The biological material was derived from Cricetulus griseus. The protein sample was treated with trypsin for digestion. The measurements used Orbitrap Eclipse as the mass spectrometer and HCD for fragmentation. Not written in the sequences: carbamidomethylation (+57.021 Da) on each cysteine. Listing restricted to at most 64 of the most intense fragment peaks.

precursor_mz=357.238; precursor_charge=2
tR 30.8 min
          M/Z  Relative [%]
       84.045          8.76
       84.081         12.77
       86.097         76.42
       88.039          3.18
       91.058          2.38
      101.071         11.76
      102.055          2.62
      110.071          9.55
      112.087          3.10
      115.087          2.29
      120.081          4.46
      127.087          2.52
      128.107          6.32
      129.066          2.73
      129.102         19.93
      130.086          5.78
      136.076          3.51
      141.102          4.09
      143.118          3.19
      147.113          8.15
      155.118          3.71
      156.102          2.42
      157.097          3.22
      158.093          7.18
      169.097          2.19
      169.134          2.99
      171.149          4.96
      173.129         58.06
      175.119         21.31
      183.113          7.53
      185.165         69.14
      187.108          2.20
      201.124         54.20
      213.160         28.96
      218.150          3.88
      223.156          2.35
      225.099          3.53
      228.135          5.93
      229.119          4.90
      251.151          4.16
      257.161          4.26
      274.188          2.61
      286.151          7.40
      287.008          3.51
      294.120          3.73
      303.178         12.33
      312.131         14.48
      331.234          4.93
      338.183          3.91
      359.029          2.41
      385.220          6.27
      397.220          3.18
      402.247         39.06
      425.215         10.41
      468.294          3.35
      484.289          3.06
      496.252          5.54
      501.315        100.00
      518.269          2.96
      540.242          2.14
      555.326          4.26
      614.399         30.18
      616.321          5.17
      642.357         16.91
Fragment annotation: imm(L/I) at 86.097; int. GA-CO at 101.071; imm(R-NH3) at 112.087; int. GA at 129.066; int. VG-CO at 129.102; int. VG at 157.097; y1-NH3 at 158.093; y1 at 175.119; a2 at 185.165; b2 at 213.160; int. VGA at 228.135; y3-NH3 at 286.151; y3 at 303.178; y4-NH3 at 385.220; y4 at 402.247; y5-NH3 at 484.289; y5 at 501.315; y6 at 614.399
Candidate: VLVVGAR [very strong, 99%]
Molecular formula: C32H60N10O8
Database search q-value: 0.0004
From protein: Monofunctional C1-tetrahydrofolate synthase, mitochondrial (Mthfd1l, G3GU10)
Protein positions: 220-226
Taxon: Cricetulus griseus
Probably co-isolated: TVDLSSHLAK/3 at m/z 357.53, with y1 at 147.113; b2 at 201.124; y2 at 218.150; y3 at 331.234; y4 at 468.294; y5 at 555.326; y6 at 642.357